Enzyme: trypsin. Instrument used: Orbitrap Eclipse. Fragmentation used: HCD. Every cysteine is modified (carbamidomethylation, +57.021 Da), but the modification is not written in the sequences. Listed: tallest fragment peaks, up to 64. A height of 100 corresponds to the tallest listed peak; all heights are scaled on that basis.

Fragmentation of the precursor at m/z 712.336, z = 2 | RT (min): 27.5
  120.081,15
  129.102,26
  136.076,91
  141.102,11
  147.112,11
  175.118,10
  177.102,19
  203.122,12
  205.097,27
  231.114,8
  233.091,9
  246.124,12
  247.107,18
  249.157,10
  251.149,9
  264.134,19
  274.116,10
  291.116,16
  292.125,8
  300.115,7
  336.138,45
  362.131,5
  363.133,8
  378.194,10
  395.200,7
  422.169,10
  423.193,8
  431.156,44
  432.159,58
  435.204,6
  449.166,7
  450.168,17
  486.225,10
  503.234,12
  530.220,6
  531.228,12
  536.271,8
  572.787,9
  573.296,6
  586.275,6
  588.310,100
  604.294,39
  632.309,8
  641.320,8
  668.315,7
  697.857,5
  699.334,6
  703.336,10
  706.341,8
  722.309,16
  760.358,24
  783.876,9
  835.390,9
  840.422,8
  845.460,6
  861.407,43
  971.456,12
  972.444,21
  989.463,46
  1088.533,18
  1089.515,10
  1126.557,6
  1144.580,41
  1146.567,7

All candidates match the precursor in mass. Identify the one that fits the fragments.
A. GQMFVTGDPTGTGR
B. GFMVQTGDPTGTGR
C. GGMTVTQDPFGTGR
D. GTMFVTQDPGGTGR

It's B: GFMVQTGDPTGTGR.

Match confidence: 99%
Ion assignments:
120.08: Imm-F
175.12: y1
177.10: a2
205.10: b2
336.14: b3
435.20: b4
588.31: y6
703.34: y7
760.36: y8
861.41: y9
971.46: y10-H2O
972.44: y10-NH3
989.46: y10
1088.53: y11